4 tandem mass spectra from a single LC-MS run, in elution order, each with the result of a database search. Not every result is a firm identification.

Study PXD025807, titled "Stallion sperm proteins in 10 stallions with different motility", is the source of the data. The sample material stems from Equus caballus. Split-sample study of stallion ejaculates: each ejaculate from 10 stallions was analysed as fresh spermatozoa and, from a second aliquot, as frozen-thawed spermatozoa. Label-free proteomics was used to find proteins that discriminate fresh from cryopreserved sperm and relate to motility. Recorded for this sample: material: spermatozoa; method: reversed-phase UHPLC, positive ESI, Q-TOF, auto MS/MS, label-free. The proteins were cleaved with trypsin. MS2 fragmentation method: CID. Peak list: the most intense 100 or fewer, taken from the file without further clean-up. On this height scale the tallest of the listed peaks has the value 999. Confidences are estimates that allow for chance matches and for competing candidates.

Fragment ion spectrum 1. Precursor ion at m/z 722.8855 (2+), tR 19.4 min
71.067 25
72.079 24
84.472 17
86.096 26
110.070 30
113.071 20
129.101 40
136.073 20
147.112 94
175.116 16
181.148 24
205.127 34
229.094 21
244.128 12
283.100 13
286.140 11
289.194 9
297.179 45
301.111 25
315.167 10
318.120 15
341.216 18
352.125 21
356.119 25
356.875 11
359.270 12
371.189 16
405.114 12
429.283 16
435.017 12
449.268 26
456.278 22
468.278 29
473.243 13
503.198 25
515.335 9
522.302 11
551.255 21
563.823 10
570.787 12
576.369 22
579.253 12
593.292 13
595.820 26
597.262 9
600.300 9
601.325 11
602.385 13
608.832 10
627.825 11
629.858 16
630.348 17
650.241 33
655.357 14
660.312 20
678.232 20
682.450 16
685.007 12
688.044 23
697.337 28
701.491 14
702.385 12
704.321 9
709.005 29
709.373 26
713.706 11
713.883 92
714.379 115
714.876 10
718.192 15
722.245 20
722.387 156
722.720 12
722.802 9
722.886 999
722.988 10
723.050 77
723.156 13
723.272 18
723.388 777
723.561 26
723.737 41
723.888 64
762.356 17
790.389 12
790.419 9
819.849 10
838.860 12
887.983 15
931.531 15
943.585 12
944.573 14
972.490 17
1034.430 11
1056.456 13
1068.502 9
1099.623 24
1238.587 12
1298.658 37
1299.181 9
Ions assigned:
147.112 → y1
359.270 → y3
602.385 → y5
943.585 → y8
629.858 → y11++
301.111 → b3
600.300 → b11++
1298.658 → b12
129.101 → y1-H2O
456.278 → y4-H2O
563.823 → y10-H2O++
283.100 → b3-H2O
597.262 → b6-H2O
1068.502 → b10-H2O
713.883 → prec-H2O++
714.379 → prec-NH3++
722.886 → prec++
315.167 → NSL internal
72.079 → imm. V
86.096 → imm. L/I
714.876 → prec-NH3++ isotope
Rank 1: EGNNSLDIKDLVK [99%]
PTMs: none | Intensity explained: 40% | Backbone bonds with an ion: 7 of 12 | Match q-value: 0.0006 | Source protein: Calcium-binding tyrosine phosphorylation-regulated protein (CABYR, A0A3Q2H8I8) | Order taken from the database: E1-G2, N4-S5, L6-I8, K9-D10

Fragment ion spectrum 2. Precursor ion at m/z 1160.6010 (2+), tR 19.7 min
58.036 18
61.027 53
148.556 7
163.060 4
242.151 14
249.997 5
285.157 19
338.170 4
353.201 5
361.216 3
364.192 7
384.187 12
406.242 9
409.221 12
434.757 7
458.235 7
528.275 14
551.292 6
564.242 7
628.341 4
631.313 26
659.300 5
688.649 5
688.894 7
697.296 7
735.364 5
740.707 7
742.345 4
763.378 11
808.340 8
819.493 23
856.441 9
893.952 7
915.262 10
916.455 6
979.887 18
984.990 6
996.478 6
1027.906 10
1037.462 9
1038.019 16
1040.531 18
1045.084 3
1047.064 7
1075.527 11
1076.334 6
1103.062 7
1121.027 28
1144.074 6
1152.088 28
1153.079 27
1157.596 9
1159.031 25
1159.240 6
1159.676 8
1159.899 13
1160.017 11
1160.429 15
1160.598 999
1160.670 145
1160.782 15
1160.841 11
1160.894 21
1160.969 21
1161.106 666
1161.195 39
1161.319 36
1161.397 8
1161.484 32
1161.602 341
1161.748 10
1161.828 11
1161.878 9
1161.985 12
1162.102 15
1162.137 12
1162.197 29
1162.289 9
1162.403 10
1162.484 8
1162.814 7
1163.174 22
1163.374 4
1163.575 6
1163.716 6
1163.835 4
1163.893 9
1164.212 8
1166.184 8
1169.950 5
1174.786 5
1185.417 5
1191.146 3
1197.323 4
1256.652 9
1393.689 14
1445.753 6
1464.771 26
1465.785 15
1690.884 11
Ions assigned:
409.221 → y3
551.292 → y5
1157.596 → y10
1256.652 → y11
1464.771 → y13
1075.527 → y19++
242.151 → b3
631.313 → b6
856.441 → b8
1163.575 → b11
893.952 → y16-NH3++
1152.088 → prec-NH3++
1160.598 → prec++
1465.785 → y13 isotope
Rank 1: AVAFQNPQAHVIENLHAAAYR [90%]
PTMs: none | Intensity explained: 36% | Backbone bonds with an ion: 8 of 20 | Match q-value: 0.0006 | Order taken from the database: A1-V2, F4-N6, P7-Q8, A9-H10, I12-H16, A19-R21

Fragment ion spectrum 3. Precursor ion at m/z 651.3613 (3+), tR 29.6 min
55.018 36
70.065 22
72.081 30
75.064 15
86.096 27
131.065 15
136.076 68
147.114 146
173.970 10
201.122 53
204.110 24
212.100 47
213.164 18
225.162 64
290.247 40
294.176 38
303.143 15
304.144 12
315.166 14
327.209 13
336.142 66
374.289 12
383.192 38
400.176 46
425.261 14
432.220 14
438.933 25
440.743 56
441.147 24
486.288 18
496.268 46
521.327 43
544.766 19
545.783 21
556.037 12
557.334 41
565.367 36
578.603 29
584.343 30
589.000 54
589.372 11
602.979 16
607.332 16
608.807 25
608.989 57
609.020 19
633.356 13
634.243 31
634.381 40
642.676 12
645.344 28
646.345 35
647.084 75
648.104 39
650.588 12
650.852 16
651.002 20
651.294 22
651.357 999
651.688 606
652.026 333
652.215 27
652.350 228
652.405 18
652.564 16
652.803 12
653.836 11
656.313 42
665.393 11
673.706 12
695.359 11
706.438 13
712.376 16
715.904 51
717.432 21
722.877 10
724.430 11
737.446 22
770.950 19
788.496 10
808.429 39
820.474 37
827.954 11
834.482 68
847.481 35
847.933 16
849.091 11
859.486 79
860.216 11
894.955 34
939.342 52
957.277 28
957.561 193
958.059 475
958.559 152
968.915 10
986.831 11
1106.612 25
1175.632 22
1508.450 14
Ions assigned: -
Rank 1: no peptide assigned

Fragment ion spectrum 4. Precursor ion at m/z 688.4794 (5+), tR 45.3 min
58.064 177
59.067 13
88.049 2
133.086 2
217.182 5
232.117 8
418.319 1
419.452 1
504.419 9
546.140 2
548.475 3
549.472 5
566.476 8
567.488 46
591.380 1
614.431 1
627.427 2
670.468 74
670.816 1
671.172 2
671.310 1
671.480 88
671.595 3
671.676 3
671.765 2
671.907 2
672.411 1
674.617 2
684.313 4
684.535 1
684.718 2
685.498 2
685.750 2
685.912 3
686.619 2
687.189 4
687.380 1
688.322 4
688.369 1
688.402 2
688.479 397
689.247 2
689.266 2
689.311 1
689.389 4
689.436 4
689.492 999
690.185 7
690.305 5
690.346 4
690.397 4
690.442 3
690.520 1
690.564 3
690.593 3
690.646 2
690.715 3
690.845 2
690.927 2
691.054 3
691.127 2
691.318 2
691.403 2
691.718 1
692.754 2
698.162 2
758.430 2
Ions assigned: -
Rank 1: unassigned